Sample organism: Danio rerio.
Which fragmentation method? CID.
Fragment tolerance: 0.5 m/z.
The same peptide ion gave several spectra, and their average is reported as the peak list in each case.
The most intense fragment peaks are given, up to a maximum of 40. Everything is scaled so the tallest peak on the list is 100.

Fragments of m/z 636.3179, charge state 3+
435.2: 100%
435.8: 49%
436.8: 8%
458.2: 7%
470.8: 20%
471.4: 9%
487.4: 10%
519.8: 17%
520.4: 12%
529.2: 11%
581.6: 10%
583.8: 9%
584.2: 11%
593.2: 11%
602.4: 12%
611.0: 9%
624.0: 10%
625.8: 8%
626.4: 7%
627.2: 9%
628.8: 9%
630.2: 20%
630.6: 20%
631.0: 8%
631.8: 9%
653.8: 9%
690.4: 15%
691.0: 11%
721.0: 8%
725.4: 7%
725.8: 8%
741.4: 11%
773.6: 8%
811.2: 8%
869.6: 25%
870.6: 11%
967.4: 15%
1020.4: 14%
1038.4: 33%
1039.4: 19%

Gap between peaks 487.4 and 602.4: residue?
Peak-to-peak difference 115.0; matches aspartate (D), residue mass 115.0.

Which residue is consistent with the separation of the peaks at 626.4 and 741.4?
Delta = 115.0; match: aspartate (D) (residue mass 115.0).

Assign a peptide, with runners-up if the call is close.
DGLGDAPDPEAPGLDLVQK
ID confidence: 99%

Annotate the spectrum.
435.2 is y8++; 1038.4 is b11+; 869.6 is y8+; 470.8 is y9++; 630.6 is p-H2O+++; 1039.4 is b11+ isotope; 519.8 is b11++; 967.4 is b10+; 602.4 is y5+; 529.2 is b6+; 870.6 is y8+ isotope; 741.4 is b8+; 584.2 is y11++; 487.4 is y4+; 653.8 is b14++; 725.8 is y14++; 626.4 is b7+; 458.2 is b5+

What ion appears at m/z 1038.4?
It is b11+ at m/z 1038.4: the first 11 residues (DGLGDAPDPEA), charge 1+.

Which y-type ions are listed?
y4, y5, y8, y9, y11 and y14.